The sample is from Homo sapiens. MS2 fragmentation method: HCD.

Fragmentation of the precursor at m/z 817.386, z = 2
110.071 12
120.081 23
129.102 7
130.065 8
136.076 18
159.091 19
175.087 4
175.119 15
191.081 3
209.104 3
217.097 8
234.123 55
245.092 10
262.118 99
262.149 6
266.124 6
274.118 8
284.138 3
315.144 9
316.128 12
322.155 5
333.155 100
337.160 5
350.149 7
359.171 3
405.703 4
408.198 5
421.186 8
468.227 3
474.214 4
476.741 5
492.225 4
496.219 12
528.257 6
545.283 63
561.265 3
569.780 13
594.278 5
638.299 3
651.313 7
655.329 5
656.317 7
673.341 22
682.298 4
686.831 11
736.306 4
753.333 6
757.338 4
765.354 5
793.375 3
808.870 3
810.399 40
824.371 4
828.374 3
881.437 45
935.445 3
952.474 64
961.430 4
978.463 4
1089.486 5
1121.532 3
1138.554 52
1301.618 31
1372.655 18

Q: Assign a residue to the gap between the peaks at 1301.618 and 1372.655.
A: That is a gap of 71.037, so it matches alanine (A) (residue mass 71.037).

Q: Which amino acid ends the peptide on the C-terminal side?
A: Arginine (R).

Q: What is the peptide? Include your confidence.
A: NFAYWAAHQPWSR, very strong, 99%

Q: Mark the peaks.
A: 110.071 Imm-H, 120.081 Imm-F, 136.076 Imm-Y, 159.091 Imm-W, 175.119 y1, 209.104 int AH, 234.123 a2, 245.092 b2-NH3, 262.118 b2, 262.149 y2, 266.124 int HQ, 274.118 int WS, 284.138 int PW, 315.144 b3-H2O, 316.128 b3-NH3, 322.155 int YW-CO, 333.155 b3, 337.160 int AHQ, 350.149 int YW, 405.703 y6++, 408.198 int AAHQ, 421.186 int AYW, 468.227 y8-NH3++, 476.741 y8++, 492.225 int AYWA, 496.219 b4, 528.257 y4-NH3, 545.283 y4, 561.265 y9-NH3++, 569.780 y9++, 651.313 y10++, 655.329 y5-H2O, 656.317 y5-NH3, 673.341 y5, 682.298 b5, 686.831 y11++, 736.306 b6-NH3, 753.333 b6, 793.375 y6-NH3, 808.870 precursor-NH3++, 810.399 y6, 824.371 b7, 881.437 y7, 935.445 y8-NH3, 952.474 y8, 961.430 b8, 1089.486 b9, 1121.532 y9-NH3, 1138.554 y9, 1301.618 y10, 1372.655 y11